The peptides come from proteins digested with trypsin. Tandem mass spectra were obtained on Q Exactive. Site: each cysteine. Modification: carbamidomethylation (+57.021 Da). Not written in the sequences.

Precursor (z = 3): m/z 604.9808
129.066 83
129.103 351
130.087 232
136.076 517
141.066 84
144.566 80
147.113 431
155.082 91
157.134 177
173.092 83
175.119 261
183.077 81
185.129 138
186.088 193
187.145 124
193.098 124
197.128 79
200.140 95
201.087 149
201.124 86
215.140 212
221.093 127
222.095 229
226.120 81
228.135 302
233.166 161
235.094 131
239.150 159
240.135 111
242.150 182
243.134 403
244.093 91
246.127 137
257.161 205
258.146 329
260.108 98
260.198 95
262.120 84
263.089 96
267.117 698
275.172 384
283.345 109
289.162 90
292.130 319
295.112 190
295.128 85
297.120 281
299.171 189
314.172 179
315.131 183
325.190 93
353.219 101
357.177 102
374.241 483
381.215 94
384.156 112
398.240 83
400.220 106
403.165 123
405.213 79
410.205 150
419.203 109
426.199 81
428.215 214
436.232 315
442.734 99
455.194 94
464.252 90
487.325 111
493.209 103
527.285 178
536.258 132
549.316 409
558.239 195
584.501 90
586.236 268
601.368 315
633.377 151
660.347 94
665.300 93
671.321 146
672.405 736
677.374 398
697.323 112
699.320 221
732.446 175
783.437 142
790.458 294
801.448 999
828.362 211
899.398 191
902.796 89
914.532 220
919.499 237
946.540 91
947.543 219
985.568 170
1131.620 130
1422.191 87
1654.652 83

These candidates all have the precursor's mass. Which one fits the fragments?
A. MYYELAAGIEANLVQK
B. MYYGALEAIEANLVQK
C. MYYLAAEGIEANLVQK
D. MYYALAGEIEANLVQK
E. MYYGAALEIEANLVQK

Select B (MYYGALEAIEANLVQK).

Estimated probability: 99%
Fragment ions:
- 801.448: y7
- 672.405: y6
- 267.117: a2
- 136.076: imm Y
- 374.241: y3
- 147.113: y1
- 275.172: y2
- 129.103: y1-18
- 258.146: y2-17
- 292.130: internal-YGA
- 601.368: y5
- 297.120: internal-EAN-18
- 586.236: b5
- 130.087: y1-17
- 699.320: b6
- 914.532: y8
- 428.215: internal-IEAN
- 828.362: b7
- 257.161: y2-18
- 558.239: a5
- 899.398: b8
- 295.112: b2
- 299.171: internal-ANL
- 315.131: internal-EAN
- 242.150: internal-GAL
- 314.172: internal-ALE
- 985.568: y9
- 671.321: a6
- 783.437: y7-18
- 384.156: internal-YYG
- 487.325: y4
- 455.194: internal-YYGA
- 398.240: internal-ANLV
- 405.213: internal-YGAL